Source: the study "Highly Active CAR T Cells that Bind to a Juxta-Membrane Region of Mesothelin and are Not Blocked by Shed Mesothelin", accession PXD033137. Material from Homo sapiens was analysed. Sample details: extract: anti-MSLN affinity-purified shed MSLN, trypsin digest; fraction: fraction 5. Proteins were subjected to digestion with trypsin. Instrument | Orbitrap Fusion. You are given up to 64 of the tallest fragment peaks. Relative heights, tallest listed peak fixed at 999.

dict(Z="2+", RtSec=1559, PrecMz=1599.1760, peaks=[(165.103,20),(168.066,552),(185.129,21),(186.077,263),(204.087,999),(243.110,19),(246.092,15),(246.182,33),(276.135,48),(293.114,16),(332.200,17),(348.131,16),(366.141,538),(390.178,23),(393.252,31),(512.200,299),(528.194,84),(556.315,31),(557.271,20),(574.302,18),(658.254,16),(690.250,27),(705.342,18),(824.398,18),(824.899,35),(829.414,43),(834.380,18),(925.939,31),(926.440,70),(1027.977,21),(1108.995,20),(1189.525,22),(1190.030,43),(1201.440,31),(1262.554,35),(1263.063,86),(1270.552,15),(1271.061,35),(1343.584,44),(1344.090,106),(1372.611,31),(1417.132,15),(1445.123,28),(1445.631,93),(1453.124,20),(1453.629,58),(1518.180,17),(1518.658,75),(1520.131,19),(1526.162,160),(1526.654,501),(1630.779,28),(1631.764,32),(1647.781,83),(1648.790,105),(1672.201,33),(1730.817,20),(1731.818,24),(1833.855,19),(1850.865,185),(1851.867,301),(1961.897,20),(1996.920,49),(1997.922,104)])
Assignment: LAFQNMNGSEYFVK with an N-glycan of about 1550 Da, composition not settled - 0.90
Neutral mass: 3196.337 Da
What each peak is:
  168.066 HexNAc-2H2O
  185.129 b2
  186.077 HexNAc-H2O
  204.087 HexNAc
  243.110 int QN
  246.092 int NM
  246.182 y2
  276.135 int FQ
  293.114 int EY
  332.200 b3
  366.141 HexHexNAc
  390.178 int FQN
  393.252 y3
  512.200 HexHexNAcFuc
  528.194 Hex2HexNAc
  556.315 y4
  557.271 b5-NH3
  574.302 b5
  705.342 b6
  824.398 Y0++
  824.899 Y0++ 13C
  829.414 y7
  925.939 Y1++
  1189.525 Y4++
  1190.030 Y4++ 13C
  1270.552 Y5++
  1271.061 Y5++ 13C
  1647.781 Y0
  1648.790 Y0 13C
  1850.865 Y1
  1851.867 Y1 13C
  1996.920 Y1+Fuc
  1997.922 Y1+Fuc 13C